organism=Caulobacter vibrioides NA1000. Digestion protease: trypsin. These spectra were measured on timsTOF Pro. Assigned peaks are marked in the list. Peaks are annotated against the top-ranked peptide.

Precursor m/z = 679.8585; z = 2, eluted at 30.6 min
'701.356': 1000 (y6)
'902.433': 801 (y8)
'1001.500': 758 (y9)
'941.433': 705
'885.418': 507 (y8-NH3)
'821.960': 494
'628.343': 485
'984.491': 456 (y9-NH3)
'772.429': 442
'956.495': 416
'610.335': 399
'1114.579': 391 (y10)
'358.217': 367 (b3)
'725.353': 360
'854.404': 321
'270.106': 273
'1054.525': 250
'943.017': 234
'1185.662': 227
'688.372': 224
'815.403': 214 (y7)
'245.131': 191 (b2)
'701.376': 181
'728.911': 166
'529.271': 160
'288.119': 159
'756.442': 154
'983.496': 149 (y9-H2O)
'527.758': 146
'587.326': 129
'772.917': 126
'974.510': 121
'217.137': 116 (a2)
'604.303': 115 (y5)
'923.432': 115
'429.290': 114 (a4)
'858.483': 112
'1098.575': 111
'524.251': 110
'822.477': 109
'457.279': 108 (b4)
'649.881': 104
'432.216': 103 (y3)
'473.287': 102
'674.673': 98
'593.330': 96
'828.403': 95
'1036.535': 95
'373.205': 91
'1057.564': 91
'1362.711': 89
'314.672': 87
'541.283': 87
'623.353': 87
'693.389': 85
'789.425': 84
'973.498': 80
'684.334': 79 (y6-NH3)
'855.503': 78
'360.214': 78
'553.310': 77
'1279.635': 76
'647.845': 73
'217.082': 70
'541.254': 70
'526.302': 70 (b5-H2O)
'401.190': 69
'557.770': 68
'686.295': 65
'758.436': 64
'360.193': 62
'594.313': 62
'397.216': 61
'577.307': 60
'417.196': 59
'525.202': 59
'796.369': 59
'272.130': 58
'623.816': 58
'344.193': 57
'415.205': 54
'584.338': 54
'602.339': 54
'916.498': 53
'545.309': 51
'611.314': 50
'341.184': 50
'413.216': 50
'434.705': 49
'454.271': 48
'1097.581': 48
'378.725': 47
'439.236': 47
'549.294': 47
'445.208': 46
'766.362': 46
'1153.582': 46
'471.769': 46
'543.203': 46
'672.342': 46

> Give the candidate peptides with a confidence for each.
#1 MLIVSNPTAEQR, 99%
Further peaks fit a co-eluting peptide: GSDLRPAMGVLSEDGSYKR [z=3] - b5 529.27, y4 553.31, y6 725.35, b8 828.40, y8 941.43, b11 1097.58, y10 1153.58